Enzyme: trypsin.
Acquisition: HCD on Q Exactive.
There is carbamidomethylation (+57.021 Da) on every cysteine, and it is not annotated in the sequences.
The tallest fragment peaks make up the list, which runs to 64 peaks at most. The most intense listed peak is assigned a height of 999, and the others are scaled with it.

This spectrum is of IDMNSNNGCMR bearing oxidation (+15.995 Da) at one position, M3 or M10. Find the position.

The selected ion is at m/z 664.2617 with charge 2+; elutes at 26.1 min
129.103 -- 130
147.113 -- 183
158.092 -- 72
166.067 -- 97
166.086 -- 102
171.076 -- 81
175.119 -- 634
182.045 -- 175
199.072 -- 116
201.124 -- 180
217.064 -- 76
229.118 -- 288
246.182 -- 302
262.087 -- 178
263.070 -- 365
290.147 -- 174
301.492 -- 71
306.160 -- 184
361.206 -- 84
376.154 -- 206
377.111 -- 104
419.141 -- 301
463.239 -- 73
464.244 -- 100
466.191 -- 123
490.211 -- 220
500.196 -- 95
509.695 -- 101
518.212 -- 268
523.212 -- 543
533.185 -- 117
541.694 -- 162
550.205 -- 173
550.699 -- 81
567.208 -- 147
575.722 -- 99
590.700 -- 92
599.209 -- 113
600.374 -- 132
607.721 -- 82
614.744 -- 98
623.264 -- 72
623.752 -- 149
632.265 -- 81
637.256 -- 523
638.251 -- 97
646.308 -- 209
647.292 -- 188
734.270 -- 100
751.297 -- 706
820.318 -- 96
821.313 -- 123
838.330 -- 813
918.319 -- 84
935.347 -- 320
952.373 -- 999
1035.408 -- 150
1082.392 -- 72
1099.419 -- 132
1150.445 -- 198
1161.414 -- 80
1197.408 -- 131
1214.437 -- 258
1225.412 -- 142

When tested against y6 at 751.297, y7 at 838.330 and y8 at 952.373, the placement at M3 holds and the placement at M10 does not. The modification lies on M3, hence IDM[+15.9949]NSNNGCMR.

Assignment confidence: 99%
Fragment ions: y1-NH3 = 158.092 | y1 = 175.119 | a2 = 201.124 | b2 = 229.118 | int M[+15.9949]N = 262.087 | int DM[+15.9949] = 263.070 | y2 = 306.160 | b3 = 376.154 | int DM[+15.9949]N = 377.111 | y3 = 466.191 | y9-CH4SO(2+) = 518.212 | y4 = 523.212 | y9-NH3(2+) = 541.694 | y9(2+) = 550.205 | y10-CH4SO(2+) = 575.722 | y10-NH3(2+) = 599.209 | y10(2+) = 607.721 | prec-CH4SO(2+) = 632.265 | y5 = 637.256 | y6-NH3 = 734.270 | y6 = 751.297 | y7-H2O = 820.318 | y7 = 838.330 | y8-NH3 = 935.347 | y8 = 952.373 | y9-CH4SO = 1035.408 | y9-NH3 = 1082.392 | y10-CH4SO = 1150.445 | y10-NH3 = 1197.408 | y10 = 1214.437